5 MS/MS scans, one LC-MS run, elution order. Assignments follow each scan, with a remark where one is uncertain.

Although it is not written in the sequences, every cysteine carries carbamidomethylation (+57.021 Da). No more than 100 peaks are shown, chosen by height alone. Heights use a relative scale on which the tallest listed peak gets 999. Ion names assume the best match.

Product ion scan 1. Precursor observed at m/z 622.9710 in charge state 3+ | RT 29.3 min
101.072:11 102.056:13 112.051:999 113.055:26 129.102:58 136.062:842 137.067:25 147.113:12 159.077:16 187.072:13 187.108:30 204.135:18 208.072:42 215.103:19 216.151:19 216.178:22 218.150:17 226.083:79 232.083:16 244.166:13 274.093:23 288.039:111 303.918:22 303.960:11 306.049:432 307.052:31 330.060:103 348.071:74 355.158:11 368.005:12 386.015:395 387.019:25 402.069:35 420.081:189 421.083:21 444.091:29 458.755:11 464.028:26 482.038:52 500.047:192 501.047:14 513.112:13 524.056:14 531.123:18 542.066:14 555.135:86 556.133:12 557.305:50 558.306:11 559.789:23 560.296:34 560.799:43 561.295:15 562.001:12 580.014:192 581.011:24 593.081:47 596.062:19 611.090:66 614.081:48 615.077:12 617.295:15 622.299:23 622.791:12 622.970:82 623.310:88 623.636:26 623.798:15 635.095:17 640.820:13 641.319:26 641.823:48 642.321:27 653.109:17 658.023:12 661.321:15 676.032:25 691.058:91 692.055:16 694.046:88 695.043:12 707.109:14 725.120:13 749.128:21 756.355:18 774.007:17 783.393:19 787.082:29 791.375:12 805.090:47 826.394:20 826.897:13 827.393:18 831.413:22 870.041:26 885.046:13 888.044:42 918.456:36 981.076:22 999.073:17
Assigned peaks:
147.113  y1
204.135  y2
756.355  y7
557.305  b5
783.393  b7
129.102  y1-H2O
187.108  y2-NH3
617.295  precursor-NH3+++
622.970  precursor+++
101.072  Q immonium
102.056  E immonium
558.306  b5 isotope
623.310  precursor+++ isotope
Suggested sequence: RASLEPEQEAGHQTEGK, highly likely
Modifications: none
Precursor error: +2.4 ppm
Source protein: Cell growth regulator with EF hand domain protein 1 (Cgref1, Q8R1U2)
Protein positions: 196-212
Neutral mass: 1865.891 Da

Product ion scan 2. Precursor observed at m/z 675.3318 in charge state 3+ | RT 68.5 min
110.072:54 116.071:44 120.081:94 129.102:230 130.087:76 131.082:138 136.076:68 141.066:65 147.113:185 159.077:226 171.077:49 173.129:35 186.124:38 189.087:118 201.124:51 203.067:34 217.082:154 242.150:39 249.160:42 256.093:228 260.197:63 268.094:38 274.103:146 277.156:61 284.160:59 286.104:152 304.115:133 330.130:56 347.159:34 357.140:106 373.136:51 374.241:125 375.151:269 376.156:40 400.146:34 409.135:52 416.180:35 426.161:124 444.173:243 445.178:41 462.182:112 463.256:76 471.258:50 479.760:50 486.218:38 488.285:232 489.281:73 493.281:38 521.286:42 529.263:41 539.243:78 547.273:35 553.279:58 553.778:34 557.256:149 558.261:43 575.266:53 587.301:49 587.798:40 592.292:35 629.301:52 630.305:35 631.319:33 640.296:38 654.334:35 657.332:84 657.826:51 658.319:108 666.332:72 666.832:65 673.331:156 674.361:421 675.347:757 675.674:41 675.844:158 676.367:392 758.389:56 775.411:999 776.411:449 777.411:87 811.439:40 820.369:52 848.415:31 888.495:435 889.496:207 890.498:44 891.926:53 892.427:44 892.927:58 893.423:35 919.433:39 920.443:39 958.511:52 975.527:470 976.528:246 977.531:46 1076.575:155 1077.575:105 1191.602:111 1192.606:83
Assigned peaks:
147.113  y1
673.331  y5
820.369  y6
919.433  y7
186.124  b2
811.439  b7
958.511  b8
479.760  b8++
553.279  b9++
129.102  y1-H2O
130.087  y1-NH3
110.072  H immonium
120.081  F immonium
136.076  Y immonium
553.778  b9++ isotope
920.443  y7 isotope
Suggested sequence: GKHFELVFM(+15.99)VM(+15.99)PEHYK, highly likely
Modifications: oxidation on M9 and oxidation on M11
Precursor error: +2.0 ppm
Neutral mass: 2022.974 Da

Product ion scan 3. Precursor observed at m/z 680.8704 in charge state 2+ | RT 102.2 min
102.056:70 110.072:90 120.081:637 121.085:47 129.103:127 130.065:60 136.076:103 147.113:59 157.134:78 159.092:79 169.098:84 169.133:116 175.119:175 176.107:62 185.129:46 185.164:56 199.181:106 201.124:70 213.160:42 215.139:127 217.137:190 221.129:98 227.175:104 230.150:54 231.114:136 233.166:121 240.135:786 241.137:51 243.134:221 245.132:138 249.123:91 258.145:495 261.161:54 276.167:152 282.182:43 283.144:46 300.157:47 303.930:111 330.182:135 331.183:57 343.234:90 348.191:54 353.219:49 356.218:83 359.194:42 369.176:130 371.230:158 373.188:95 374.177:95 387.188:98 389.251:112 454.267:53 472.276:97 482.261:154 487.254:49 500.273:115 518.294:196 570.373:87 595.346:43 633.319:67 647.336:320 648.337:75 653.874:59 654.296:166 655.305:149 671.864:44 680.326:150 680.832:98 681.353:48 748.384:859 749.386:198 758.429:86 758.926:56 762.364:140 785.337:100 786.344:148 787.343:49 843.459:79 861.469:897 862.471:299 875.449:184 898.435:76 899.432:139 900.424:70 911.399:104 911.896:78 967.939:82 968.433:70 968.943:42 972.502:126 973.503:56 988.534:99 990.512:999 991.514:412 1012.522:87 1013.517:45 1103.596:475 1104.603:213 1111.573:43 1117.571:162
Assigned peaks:
175.119  y1
276.167  y2
389.251  y3
518.294  y4
647.336  y5
748.384  y6
861.469  y7
990.512  y8
1103.596  y9
258.145  b3
371.230  b4
500.273  b5
240.135  b3-H2O
353.219  b4-H2O
482.261  b5-H2O
595.346  b6-H2O
230.150  a3
343.234  a4
472.276  a5
671.864  precursor-H2O++
199.181  internal IL-CO
201.124  internal SI
215.139  internal LT
227.175  internal IL
243.134  internal LE
356.218  internal ILE
102.056  E immonium
241.137  b3-H2O isotope
648.337  y5 isotope
749.386  y6 isotope
862.471  y7 isotope
991.514  y8 isotope
1104.603  y9 isotope
Suggested sequence: GSILELTEEITR, almost certain
Modifications: none
Precursor error: +1.2 ppm
Source protein: Caspase-14 (Casp14, O89094)
Protein positions: 215-226
Neutral mass: 1359.726 Da

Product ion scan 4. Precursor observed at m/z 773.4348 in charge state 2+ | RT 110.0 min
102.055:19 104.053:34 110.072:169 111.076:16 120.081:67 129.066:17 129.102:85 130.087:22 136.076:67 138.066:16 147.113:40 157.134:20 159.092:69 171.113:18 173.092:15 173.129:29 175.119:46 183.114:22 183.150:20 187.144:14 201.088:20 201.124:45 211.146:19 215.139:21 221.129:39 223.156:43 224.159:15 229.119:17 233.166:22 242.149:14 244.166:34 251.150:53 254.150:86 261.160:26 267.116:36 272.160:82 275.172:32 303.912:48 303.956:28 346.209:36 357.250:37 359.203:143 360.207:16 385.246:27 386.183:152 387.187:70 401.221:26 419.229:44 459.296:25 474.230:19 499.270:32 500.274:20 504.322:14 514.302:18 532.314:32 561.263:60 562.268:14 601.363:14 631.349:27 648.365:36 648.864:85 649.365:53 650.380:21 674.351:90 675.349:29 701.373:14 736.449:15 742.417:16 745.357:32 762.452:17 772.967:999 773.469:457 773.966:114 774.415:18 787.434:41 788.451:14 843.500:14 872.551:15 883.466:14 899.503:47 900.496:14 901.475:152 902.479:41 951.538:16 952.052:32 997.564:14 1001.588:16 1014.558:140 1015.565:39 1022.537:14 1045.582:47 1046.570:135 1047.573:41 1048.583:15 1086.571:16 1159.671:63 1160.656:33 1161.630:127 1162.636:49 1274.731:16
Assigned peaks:
175.119  y1
359.203  y3
474.230  y4
561.263  y5
674.351  y6
787.434  y7
901.475  y8
1014.558  y9
1161.630  y10
1274.731  y11
201.124  b2
272.160  b3
385.246  b4
532.314  b5
883.466  y8-H2O
499.270  y9-NH3++
183.114  b2-H2O
254.150  b3-H2O
514.302  b5-H2O
742.417  b7-NH3
173.129  a2
244.166  a3
357.250  a4
504.322  a5
419.229  internal SALF
120.081  F immonium
360.207  y3 isotope
562.268  y5 isotope
675.349  y6 isotope
902.479  y8 isotope
1015.565  y9 isotope
1162.636  y10 isotope
Suggested sequence: LSALFINLISDPSR, almost certain
Modifications: none
Precursor error: -0.8 ppm
Source protein: Serine/threonine-protein phosphatase 4 regulatory subunit 1 (Ppp4r1, Q8K2V1)
Protein positions: 292-305
Neutral mass: 1544.855 Da
Probable second peptide in the scan: TFHIFYYLLAGAK (2+, m/z 772.42): y1 147.113, y3 275.172, y4 346.209, b3 386.183, y5 459.296

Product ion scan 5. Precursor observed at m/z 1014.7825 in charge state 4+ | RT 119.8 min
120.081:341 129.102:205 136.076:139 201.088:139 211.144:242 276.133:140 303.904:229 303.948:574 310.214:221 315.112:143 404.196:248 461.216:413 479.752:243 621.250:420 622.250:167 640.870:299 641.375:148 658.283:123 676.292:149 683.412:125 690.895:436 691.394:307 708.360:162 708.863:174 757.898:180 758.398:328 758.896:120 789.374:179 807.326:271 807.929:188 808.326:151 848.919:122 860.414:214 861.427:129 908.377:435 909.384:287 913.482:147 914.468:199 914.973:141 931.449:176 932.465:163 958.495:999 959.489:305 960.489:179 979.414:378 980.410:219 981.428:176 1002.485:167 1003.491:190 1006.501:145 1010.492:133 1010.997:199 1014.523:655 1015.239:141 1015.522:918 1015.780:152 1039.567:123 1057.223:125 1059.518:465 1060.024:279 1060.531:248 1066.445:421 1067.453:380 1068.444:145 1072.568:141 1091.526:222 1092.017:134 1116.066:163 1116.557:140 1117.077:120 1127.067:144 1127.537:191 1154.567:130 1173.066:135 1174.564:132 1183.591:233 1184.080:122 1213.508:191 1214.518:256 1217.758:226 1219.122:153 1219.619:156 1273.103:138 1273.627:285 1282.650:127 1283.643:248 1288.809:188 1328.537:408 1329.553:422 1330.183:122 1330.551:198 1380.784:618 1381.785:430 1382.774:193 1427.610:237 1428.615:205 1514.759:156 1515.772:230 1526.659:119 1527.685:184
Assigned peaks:
958.495  y9
479.752  y9++
1380.784  y13
690.895  y13++
913.482  y17++
1059.518  b18++
1116.066  b19++
1039.567  y20-NH3++
1273.103  b22-H2O++
1273.627  b22-NH3++
310.214  internal PIV
120.081  F immonium
136.076  Y immonium
691.394  y13++ isotope
1060.024  b18++ isotope
1060.531  b18++ 2nd isotope
1381.785  y13 isotope
Suggested sequence: EKEYLQTLHFDTLLDDGVINMSIPIVLPVSADDKAR, about even
Neutral mass: 4055.101 Da

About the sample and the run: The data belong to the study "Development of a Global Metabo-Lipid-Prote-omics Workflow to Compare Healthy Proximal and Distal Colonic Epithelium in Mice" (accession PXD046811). Material from Mus musculus was analysed. Cleavage enzyme: trypsin. Precursors were fragmented using HCD; instrument: Q Exactive HF-X.